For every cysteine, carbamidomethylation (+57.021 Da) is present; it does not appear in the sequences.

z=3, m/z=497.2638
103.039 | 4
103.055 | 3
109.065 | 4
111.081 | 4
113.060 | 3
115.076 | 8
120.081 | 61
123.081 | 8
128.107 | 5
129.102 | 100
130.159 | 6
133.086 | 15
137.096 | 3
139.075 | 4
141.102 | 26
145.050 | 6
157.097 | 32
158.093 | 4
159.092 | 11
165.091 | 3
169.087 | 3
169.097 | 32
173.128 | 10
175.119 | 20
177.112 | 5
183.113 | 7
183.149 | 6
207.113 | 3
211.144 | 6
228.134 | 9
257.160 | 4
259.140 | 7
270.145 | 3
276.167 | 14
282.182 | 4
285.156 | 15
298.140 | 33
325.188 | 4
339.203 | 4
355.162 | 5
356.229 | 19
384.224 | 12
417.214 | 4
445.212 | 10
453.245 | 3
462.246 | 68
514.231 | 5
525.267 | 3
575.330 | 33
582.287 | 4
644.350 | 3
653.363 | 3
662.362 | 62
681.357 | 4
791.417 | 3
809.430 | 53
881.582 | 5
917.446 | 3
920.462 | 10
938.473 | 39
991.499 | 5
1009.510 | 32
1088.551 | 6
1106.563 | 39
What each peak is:
* 120.081 = Imm-F
* 129.102 = a2
* 141.102 = internal-PA-CO
* 157.097 = b2
* 158.093 = y1-NH3
* 159.092 = Imm-W
* 169.097 = internal-PA
* 175.119 = y1
* 228.134 = b3
* 257.160 = a4
* 259.140 = y2-NH3
* 276.167 = y2
* 285.156 = b4
* 298.140 = internal-PAE
* 325.188 = internal-AGVP
* 356.229 = a5
* 384.224 = b5
* 462.246 = y3
* 575.330 = y4
* 644.350 = y5-H2O
* 653.363 = a8
* 662.362 = y5
* 681.357 = b8
* 791.417 = y6-H2O
* 809.430 = y6
* 920.462 = y7-H2O
* 938.473 = y7
* 991.499 = y8-H2O
* 1009.510 = y8
* 1088.551 = y9-H2O
* 1106.563 = y9
Peptide: GVAGVPAEFSIWTR, secure, 99%
Precursor mass error: -2.0 ppm
Bonds covered: 12 of 13
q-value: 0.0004
Neutral mass: 1488.770 Da

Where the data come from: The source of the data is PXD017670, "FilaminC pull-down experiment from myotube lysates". The study's record names Homo sapiens and Mus musculus. The sample: strain: C2 myotubes; material: myotube lysate pull-down eluate (gel band). Protein cleavage by trypsin. Note that the instrument was Q Exactive. These are deconvoluted peaks, so an ion of higher charge, the precursor included, can appear at its 1+ m/z.